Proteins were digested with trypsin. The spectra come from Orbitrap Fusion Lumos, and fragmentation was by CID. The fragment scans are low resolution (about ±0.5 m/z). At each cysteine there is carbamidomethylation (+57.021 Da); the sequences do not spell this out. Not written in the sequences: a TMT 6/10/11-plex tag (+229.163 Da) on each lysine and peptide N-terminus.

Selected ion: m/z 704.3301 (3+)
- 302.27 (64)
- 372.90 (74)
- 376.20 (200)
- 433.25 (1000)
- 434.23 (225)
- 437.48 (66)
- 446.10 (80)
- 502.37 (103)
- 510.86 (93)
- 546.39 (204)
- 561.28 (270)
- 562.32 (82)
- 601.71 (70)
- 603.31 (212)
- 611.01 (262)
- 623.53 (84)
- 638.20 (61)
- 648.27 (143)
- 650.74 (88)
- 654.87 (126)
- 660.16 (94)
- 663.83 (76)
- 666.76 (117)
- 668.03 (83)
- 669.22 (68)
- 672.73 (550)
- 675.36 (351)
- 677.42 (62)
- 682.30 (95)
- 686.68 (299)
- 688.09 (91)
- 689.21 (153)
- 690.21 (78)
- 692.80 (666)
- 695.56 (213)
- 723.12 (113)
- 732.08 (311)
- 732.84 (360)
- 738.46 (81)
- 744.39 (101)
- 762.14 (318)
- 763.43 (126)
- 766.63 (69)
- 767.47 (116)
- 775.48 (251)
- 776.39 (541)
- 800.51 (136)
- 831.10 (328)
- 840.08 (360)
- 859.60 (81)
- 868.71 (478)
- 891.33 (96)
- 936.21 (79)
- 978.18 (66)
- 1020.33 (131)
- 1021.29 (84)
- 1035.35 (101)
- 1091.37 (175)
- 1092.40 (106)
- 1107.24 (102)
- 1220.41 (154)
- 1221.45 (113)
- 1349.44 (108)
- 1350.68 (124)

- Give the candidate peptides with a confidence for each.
  ESDGASDEAEEGGSQGK
Estimated confidence: 0.99

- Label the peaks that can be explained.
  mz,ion
376.20,y1
433.25,y2
434.23,y2 M+1
510.86,y8^2 or b8^2
546.39,y9^2 or b9^2
561.28,y3
562.32,y3 M+1
611.01,y10^2 or b10^2
648.27,y4
675.36,b11^2
689.21,b5
690.21,b5 M+1
732.08,b13^2
744.39,y6-18
840.08,b15^2
868.71,b16^2
891.33,y7 or b7
1020.33,b8 or y8
1091.37,b9 or y9
1220.41,b10 or y10
1349.44,b11

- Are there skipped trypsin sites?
  No, none.

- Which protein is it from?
  Protein phosphatase 1B (PPM1B, A0A8D0RK30), residues 380 to 396; the same sequence is also encoded elsewhere (other genes: 1).

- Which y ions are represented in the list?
  y1, y2, y3 and y4.

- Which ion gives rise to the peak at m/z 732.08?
  The ion b13^2 gives the peak at m/z 732.08; it corresponds to the first 13 residues (ESDGASDEAEEGG), charge 2+.